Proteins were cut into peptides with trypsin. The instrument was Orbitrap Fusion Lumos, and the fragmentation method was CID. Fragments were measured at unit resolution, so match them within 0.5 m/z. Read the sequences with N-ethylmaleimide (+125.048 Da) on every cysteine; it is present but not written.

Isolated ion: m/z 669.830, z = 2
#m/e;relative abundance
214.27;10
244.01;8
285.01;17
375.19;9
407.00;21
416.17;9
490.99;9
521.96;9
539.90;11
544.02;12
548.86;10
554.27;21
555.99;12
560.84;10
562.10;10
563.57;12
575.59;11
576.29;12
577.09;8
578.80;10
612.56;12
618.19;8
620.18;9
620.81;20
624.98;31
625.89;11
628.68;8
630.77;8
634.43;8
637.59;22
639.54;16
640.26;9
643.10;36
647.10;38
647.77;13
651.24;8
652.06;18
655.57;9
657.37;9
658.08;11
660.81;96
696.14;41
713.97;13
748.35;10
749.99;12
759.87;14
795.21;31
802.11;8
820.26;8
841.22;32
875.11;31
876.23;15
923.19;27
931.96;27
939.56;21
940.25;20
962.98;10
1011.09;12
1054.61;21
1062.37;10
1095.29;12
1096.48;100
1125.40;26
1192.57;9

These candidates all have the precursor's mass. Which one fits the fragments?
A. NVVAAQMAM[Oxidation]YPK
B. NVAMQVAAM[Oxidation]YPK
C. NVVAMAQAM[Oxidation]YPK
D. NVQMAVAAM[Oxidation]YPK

The answer is B. In terms of matched b and y ions, the counts are 12 for A, 20 for B, 12 for C and 16 for D.

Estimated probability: 0.99
Peaks accounted for:
  244.01 y2 +PK
  407.00 y3 +Y
  624.98 y5 +AM[Oxidation]
  696.14 y6 +A
  795.21 y7 +V
  923.19 y8 +Q
  1125.40 y10 +AM
  612.56 y11++ +V
  285.01 b3 +NVA
  416.17 b4 +M
  544.02 b5 +Q
  643.10 b6 +V
  713.97 b7 +A
  1095.29 b10 +AM[Oxidation]Y
  660.81 p-H2O++
  625.89 y5 M+1